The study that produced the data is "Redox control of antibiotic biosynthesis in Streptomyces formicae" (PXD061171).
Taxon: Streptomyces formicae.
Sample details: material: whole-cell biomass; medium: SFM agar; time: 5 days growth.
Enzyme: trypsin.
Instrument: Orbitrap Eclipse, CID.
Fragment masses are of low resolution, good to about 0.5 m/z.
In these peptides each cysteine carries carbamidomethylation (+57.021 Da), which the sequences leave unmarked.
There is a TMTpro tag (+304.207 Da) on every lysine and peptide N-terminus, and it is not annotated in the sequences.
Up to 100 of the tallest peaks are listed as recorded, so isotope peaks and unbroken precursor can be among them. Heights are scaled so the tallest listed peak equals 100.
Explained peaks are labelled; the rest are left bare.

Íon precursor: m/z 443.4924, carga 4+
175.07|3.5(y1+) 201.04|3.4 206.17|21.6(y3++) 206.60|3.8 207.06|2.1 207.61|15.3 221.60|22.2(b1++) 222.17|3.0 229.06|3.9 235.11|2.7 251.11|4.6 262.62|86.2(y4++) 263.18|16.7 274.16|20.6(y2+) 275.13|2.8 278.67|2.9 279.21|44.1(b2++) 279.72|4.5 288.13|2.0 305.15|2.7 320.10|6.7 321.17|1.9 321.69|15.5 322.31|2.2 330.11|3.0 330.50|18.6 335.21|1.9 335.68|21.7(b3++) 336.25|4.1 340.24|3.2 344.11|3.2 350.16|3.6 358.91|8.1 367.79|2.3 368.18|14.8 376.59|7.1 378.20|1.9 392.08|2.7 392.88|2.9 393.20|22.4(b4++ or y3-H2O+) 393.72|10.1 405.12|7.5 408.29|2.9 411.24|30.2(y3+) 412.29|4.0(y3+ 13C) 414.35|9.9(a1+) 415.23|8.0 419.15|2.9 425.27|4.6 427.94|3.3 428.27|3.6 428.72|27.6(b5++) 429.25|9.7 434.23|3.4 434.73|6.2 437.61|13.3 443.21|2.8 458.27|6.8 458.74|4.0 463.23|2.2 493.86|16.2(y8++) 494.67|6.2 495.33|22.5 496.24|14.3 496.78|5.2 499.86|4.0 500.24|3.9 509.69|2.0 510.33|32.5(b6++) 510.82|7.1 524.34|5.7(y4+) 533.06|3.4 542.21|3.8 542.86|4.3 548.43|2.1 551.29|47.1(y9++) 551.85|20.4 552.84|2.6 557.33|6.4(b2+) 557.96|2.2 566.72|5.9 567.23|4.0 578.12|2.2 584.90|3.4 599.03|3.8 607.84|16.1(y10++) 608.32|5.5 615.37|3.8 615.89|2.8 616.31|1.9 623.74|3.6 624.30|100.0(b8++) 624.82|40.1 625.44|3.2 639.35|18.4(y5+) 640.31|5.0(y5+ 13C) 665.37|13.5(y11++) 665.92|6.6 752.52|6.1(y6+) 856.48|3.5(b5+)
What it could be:
#1 HDLDAYLDLHVR (confidence 99%)
PTMs: only the fixed ones
Matched intensity: 56%
Backbone bonds with an ion: 11 of 11
Residues whose order the peaks leave open: none